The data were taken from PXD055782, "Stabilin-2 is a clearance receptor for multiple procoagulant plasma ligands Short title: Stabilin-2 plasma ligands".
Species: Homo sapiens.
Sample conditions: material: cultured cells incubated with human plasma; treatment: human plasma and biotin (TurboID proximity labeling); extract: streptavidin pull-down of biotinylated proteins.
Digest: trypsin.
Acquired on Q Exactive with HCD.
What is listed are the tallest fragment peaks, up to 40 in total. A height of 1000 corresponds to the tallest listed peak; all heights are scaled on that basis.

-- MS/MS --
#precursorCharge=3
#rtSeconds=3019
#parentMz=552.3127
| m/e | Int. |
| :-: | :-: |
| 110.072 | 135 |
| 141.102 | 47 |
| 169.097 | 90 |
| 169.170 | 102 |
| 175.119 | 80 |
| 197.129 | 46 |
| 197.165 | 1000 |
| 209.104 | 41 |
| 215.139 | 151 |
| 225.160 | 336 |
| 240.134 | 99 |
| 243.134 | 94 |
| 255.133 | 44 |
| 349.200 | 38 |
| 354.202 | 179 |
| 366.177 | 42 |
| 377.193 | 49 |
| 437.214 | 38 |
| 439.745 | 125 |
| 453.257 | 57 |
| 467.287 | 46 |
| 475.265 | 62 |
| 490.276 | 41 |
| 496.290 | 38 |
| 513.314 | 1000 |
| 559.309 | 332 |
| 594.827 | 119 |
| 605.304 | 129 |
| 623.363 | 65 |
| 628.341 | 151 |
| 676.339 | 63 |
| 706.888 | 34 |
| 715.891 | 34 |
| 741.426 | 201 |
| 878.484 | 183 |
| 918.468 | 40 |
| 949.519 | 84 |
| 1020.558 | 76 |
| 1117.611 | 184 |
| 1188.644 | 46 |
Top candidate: [Delta:H(2)C(2)]-VVEIAPAAHLDPQLR 80%
Precursor neutral mass: 1653.916 Da
Matched peaks: 175.119 is y1+; 513.314 is y4+; 628.341 is y5+; 741.426 is y6+; 878.484 is y7+; 439.745 is y7++; 949.519 is y8+; 475.265 is y8++; 1020.558 is y9+; 1117.611 is y10+; 559.309 is y10++; 1188.644 is y11+; 594.827 is y11++; 715.891 is y13++; 225.160 is b2+; 354.202 is b3+; 467.287 is b4+; 496.290 is y4-NH3+; 706.888 is y13-H2O++; 197.165 is a2+; 141.102 is int AP-CO; 169.097 is int AP; 209.104 is int AH; 215.139 is int EI-CO; 240.134 is int APA; 243.134 is int EI; 366.177 is int HLD; 377.193 is int PAAH; 437.214 is int AHLD; 490.276 is int PAAHL; 605.304 is int PAAHLD; 110.072 is imm(H)